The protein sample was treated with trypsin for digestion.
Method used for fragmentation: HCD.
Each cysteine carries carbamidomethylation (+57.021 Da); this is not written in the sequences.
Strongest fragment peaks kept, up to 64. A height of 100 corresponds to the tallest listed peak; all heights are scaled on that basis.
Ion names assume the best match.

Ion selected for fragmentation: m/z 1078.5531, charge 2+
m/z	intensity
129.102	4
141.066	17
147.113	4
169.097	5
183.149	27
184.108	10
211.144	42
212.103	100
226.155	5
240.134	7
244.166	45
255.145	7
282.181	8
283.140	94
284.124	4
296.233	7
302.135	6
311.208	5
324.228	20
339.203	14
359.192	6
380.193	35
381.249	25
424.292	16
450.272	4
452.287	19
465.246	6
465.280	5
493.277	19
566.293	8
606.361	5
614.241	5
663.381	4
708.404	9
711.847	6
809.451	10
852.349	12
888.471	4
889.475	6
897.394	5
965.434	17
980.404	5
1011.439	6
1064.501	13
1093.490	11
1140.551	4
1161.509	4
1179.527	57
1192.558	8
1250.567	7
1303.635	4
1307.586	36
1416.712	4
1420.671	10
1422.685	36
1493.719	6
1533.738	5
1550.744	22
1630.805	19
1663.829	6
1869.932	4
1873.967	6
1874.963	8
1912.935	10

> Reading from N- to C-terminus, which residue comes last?
The residue is lysine (K).

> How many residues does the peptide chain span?
21 residues long.

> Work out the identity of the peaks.
129.102 [y1-H2O]; 141.066 [b1]; 147.113 [y1]; 169.097 [AP internal]; 183.149 [PL-CO internal]; 184.108 [a2]; 211.144 [PL internal]; 212.103 [b2]; 226.155 [y2-H2O]; 240.134 [AAP internal]; 244.166 [y2]; 255.145 [a3]; 282.181 [APL internal]; 283.140 [b3]; 324.228 [PLI internal]; 339.203 [IGAP internal]; 359.192 [y3]; 380.193 [b4]; 381.249 [PLIG internal]; 452.287 [PLIGA internal]; 465.246 [HLVD internal]; 465.280 [a5]; 493.277 [b5]; 606.361 [b6]; 614.241 [PANSED internal]; 663.381 [b7]; 708.404 [y6]; 711.847 [y13 2+]; 809.451 [y7]; 1140.551 [y10]; 1422.685 [y13]; 1493.719 [y14]; 1550.744 [y15]; 1663.829 [y16]; 1873.967 [y18]; 1874.963 [y18 M+1]; 1912.935 [b19]

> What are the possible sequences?
(carb)-PAAPLIGAPANSEDTHLVDPK
Assignment confidence: very strong

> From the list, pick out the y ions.
y1, y2, y3, y6, y7, y10, y13, y14, y15, y16 and y18.

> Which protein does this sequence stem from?
Cyclin-dependent kinase inhibitor 1B (CDKN1B, P46527), residues 114 to 134.

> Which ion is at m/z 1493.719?
Ion y14 is the peak at m/z 1493.719: the last 14 residues (APANSEDTHLVDPK), charge 1+.

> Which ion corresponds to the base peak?
The peak at m/z 212.103 is assigned to b2, which represents the first 2 residues (PA), charge 1+.